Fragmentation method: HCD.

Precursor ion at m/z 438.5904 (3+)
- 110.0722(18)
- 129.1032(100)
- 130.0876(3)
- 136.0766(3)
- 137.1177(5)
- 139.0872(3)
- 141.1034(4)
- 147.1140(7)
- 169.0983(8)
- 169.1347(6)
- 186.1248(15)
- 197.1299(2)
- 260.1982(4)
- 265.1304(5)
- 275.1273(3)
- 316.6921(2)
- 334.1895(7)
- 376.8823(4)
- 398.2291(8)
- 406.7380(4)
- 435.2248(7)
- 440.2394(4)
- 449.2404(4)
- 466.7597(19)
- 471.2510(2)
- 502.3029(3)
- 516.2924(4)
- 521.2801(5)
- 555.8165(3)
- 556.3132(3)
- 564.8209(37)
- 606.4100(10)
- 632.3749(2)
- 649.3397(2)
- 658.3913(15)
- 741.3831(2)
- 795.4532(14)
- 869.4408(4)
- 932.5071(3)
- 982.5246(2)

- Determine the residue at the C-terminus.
  K = lysine.

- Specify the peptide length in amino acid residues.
  Length: 12 residues.

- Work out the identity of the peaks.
  y_1 at 147.1140, y_2 at 260.1982, y_4 at 502.3029, y_6 at 658.3913, y_7 at 795.4532, y_7 2+ at 398.2291, y_8 at 932.5071, y_8 2+ at 466.7597, y_9 2+ at 516.2924, y_10 2+ at 564.8209, y_10 3+ at 376.8823, b_2 at 186.1248, y_1-H2O at 129.1032, y_1-NH3 at 130.0876, y_10-NH3 2+ at 556.3132, b_2-NH3 at 169.0983, PV-CO internal at 169.1347, PV internal at 197.1299, HH internal at 275.1273, PVH internal at 334.1895, PVHH internal at 471.2510, imm(H) at 110.0722

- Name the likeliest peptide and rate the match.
  GKPVHHGVNQLK (prob. 0.99)